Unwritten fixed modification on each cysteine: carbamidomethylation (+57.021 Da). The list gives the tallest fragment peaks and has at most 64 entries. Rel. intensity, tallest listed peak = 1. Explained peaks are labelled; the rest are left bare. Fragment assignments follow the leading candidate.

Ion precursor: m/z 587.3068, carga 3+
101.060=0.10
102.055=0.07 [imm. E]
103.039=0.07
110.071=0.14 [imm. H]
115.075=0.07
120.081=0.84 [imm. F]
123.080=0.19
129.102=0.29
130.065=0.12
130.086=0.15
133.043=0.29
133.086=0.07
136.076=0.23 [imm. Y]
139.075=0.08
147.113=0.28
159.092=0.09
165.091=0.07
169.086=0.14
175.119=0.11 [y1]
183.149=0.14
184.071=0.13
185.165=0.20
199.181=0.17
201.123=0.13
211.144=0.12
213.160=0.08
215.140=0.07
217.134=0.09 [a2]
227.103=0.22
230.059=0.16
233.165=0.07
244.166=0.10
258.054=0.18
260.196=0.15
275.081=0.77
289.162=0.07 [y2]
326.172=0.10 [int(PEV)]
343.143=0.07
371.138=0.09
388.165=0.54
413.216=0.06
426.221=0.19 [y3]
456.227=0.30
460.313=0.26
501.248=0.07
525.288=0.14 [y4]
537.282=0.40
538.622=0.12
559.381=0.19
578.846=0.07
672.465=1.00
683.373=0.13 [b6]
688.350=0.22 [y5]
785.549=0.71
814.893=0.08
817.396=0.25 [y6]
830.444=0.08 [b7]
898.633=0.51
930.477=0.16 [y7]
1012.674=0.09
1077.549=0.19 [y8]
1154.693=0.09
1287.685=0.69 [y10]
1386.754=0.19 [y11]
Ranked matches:
  FPEVPLFLEYVHNR	90%
Mods: none | Calculated monoisotopic mass: 1758.9093 Da | Mass error: -6.1 ppm | Explained intensity: 29% | Cleavages seen: 10 of 13 | Stretches of unproven order: F1-E3, P5-L6

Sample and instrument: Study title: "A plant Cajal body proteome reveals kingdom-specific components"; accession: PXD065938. Sample source (organism): Nicotiana benthamiana. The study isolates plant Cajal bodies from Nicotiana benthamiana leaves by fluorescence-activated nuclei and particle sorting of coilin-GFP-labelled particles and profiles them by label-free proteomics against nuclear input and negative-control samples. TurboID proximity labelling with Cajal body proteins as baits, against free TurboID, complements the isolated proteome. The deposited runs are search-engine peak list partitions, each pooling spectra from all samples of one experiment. The sample: material: leaf nuclear fractions and isolated Cajal bodies; extract: fluorescence-activated sorted nuclei and particles, crosslink reversed; method: label-free, Orbitrap Exploris 480, top20 HCD; pooled peak list. Proteolysis was carried out with trypsin. The software merged each recognised isotope cluster into one peak at charge 1.